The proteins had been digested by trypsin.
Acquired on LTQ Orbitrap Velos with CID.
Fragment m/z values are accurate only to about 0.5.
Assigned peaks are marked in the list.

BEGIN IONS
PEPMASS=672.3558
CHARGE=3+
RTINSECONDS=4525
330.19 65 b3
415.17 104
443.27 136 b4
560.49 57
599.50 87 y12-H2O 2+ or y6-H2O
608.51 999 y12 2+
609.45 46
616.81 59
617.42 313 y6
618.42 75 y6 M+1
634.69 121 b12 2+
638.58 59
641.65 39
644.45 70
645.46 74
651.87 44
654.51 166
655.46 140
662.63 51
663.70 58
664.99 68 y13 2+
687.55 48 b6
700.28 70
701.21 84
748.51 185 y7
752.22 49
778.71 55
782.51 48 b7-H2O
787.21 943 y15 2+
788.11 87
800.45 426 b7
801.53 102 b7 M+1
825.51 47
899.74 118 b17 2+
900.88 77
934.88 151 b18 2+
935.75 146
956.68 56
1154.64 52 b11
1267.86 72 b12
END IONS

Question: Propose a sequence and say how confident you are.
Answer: VDDIPFIPLSGLMGDNLAK - 0.99

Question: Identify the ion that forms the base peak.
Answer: m/z 608.51, ion y12 2+, the last 12 residues (PLSGLMGDNLAK), charge 2+.